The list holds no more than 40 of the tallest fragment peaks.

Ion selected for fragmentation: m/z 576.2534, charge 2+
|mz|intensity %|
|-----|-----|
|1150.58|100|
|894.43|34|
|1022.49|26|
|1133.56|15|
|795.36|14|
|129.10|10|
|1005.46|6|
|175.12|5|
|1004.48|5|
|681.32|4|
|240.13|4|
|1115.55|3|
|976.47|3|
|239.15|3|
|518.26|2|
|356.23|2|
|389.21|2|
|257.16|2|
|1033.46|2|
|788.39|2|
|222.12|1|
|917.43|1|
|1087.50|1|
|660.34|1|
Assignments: 175.12: y(1)+, 660.34: y(5)+, 788.39: y(6)+, 917.43: y(7)+, 1004.48: y(8)+
Plausible peptides:
#1 M[+15.9949]SEQQDLER (0.90)
Modifications: oxidation on M1
Chemical formula: C44H74N14O20S
Intensity explained: 6%
Backbone bonds with an ion: 5 of 8
Protein's organism: Homo sapiens
Neutral mass: 1150.492 Da

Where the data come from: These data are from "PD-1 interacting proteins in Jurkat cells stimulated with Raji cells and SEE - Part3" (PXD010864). Sample from Homo sapiens. Experimental condition: strain: Jurkat T cells with Raji B cells; material: cell lysate; extract: Strep-Tactin affinity purification of PD-1 complexes. Enzymatic digestion was performed using trypsin. The instrument was Orbitrap Fusion Lumos. Fragments with a clear isotope pattern were recalculated as singly charged ions.